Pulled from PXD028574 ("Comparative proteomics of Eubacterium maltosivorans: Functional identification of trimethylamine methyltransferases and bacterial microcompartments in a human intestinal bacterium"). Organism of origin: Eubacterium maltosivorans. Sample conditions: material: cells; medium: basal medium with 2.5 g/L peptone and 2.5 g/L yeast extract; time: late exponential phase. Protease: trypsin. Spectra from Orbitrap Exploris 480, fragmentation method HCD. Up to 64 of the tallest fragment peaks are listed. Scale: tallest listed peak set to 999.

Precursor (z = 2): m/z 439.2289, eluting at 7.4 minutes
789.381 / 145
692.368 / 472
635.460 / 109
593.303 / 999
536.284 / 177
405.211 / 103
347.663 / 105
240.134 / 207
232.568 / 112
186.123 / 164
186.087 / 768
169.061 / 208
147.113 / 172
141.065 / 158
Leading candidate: ANVGNQFK (0.99)
PTMs: none
Formula: C38H60N12O12
From protein: Transaldolase (CPZ25_010075, A0A4P9C852)
Location: 144-151
Protein's organism: Eubacterium maltosivorans
Observed mass: 876.443 Da
Residues whose order the peaks leave open: A1-N2, N5-F7
What each peak is:
y1	147.113
b2-17	169.061
b2	186.087
y3-17	405.211
y4	536.284
y5	593.303
y6	692.368
y7-17	789.381